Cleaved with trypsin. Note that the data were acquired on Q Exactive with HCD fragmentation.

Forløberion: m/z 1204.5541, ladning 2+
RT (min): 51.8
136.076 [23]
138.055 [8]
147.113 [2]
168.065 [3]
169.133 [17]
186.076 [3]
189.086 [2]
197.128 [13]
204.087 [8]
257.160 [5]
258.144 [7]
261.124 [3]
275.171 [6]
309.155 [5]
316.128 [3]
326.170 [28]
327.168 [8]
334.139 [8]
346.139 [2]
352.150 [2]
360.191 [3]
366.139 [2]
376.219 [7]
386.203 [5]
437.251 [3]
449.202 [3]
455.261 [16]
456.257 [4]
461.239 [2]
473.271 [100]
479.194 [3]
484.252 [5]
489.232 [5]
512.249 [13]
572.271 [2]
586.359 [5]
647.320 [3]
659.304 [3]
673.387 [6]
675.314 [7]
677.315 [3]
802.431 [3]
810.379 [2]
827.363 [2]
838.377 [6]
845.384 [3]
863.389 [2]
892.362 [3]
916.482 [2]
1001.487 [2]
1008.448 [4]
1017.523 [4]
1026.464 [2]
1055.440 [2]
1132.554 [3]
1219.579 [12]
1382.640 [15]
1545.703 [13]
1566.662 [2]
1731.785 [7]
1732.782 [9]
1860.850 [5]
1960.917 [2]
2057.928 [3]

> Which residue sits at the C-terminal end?
It is lysine (K).

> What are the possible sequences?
{"STYPVEWYYSDTNESIPTQK": "99%"}

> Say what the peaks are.
473.271 = y4+, 326.170 = internal-PVE, 136.076 = imm(Y), 169.133 = internal-PV-CO, 455.261 = y4-H2O+, 1382.640 = y12+, 512.249 = internal-PVEW, 1545.703 = y13+, 197.128 = internal-PV, 1219.579 = y11+, 1732.782 = y14+ iso1, 334.139 = b3-H2O+, 327.168 = internal-PTQ, 675.314 = internal-PVEWY, 1731.785 = y14+, 376.219 = y3+, 258.144 = y2-NH3+, 673.387 = y6+, 838.377 = internal-PVEWYY, 275.171 = y2+, 309.155 = internal-PTQ-H2O, 489.232 = internal-YPVE, 586.359 = y5+, 257.160 = y2-H2O+, 1017.523 = y9+, 1008.448 = b8-H2O+, 1132.554 = y10+, 659.304 = b6-H2O+, 449.202 = b4+, 802.431 = y7+, 479.194 = internal-EWY, 261.124 = internal-YP, 360.191 = internal-YPV, 316.128 = internal-EW, 677.315 = b6+, 845.384 = b7-H2O+, 1026.464 = b8+, 863.389 = b7+, 916.482 = y8+, 461.239 = internal-TYPV, 189.086 = b2+, 147.113 = y1+, 352.150 = b3+